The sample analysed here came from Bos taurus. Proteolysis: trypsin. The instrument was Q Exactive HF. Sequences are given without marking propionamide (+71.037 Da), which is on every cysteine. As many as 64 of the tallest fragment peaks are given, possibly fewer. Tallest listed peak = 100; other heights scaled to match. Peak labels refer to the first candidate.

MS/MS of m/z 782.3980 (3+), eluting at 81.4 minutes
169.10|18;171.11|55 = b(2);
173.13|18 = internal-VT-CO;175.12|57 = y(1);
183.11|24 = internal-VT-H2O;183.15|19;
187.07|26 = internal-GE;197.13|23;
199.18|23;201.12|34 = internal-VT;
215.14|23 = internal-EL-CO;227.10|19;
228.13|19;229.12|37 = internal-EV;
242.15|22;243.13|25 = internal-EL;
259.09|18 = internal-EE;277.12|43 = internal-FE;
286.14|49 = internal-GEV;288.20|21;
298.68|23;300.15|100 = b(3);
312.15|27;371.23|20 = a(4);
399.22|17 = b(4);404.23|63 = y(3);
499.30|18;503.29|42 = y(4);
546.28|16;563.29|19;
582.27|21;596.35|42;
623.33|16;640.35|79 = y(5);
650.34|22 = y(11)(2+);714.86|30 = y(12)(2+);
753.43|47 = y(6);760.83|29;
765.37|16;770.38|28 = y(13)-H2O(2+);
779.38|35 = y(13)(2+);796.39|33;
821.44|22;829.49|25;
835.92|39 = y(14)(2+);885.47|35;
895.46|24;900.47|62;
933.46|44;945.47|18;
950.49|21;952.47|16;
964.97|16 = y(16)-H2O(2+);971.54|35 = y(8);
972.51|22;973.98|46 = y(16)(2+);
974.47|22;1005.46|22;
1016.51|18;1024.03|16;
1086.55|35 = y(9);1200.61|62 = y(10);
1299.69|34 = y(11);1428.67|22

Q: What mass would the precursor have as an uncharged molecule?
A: 2344.172 Da, which is the difference m/z − 1.00728 multiplied by 3.

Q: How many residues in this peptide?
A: 20 amino acid residues.

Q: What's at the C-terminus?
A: Residue: arginine (R).

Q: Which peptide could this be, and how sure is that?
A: IGEVFELEEVNDAFLHVTQR
How sure: firm